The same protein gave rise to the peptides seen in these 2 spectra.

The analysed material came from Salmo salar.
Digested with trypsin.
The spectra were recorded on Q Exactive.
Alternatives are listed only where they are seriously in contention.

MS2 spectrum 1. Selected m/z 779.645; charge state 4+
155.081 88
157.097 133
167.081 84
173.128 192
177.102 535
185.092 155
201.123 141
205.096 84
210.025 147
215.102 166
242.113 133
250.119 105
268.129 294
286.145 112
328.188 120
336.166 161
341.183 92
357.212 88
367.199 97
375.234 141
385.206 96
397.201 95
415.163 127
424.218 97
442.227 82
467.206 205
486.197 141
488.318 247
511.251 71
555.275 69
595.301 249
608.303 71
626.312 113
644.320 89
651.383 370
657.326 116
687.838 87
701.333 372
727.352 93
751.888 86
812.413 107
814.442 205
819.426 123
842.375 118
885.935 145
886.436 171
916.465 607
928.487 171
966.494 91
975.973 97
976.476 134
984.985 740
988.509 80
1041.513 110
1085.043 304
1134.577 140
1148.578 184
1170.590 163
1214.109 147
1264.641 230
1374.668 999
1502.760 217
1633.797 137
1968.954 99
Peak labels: 375.234 (y3), 488.318 (y4), 651.383 (y5), 814.442 (y6), 928.487 (y7), 1148.578 (y9), 1374.668 (y11), 687.838 (y11++), 1502.760 (y12), 751.888 (y12++), 1633.797 (y13), 885.935 (y14++), 1968.954 (y16), 984.985 (y16++), 1085.043 (y18++), 1134.577 (y19++), 205.096 (b2), 976.476 (y16-NH3++), 177.102 (a2), 157.097 (PS-CO internal), 167.081 (PS-H2O internal), 173.128 (TV-CO internal), 185.092 (PS internal), 201.123 (TV internal), 336.166 (PTH internal), 385.206 (PSTV internal), 397.201 (HMK internal), 467.206 (PTHM internal), 595.301 (PTHMK internal), 886.436 (y14++ iso1)
First choice: GFPSTVTSAVSIPTHMKPEGYNYYLLSR [99%]

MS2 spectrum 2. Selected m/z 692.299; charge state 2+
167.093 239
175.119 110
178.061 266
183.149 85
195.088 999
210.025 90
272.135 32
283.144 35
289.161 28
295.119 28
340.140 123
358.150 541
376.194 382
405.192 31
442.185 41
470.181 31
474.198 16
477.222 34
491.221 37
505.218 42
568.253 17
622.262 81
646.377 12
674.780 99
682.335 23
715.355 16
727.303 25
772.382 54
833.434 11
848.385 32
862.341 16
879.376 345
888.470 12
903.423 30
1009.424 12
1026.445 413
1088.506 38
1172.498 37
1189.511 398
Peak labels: 175.119 (y1), 289.161 (y2), 376.194 (y3), 491.221 (y4), 622.262 (y5), 879.376 (y7), 1026.445 (y8), 1189.511 (y9), 195.088 (b2), 358.150 (b3), 505.218 (b4), 272.135 (y2-NH3), 474.198 (y4-NH3), 1009.424 (y8-NH3), 340.140 (b3-H2O), 167.093 (a2), 477.222 (a4), 405.192 (FWA internal), 568.253 (YFWA internal)
First choice: GHYFWAMDSNR [99%]

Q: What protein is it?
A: Proteoglycan 4 isoform X1 (LOC106584136, A0A1S3PA95).

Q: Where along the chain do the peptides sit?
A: GHYFWAMDSNR (535-545), GFPSTVTSAVSIPTHMKPEGYNYYLLSR (684-711).

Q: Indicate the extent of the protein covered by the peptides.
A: 39 of 756 residues; coverage 5%.